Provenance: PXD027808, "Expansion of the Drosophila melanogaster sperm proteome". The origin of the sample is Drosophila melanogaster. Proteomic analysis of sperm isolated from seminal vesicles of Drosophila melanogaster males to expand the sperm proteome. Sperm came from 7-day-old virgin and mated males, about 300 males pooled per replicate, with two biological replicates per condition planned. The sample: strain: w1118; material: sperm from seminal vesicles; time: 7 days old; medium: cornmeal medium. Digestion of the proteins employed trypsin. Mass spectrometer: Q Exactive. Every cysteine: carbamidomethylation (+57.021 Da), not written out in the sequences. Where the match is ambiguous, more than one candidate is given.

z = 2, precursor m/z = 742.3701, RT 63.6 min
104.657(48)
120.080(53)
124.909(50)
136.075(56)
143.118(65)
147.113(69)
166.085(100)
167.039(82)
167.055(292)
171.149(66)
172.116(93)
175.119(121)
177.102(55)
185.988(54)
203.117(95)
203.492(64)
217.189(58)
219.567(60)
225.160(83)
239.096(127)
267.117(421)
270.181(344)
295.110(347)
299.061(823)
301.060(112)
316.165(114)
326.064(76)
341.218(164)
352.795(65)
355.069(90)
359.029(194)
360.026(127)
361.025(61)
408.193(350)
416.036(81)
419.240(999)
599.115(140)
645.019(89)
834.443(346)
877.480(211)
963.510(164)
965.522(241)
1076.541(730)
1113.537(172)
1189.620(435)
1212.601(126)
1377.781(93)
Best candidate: M[+15.9949]FINQSQSIPFR [strong, 90%]
Modified residues: oxidation on M1
Monoisotopic mass: 1482.7289 Da
Precursor error: -2.2 ppm
Intensity explained: 43%
Measured neutral mass: 1482.726 Da
Residues the ladder does not order: M1-F2, N4-Q5, S6-I9, P10-F11
Explained peaks: 175.119: y1, 419.240: y3, 834.443: y7, 1076.541: y9, 1189.620: y10, 295.110: b2, 408.193: b3, 267.117: a2, 120.080: immonium F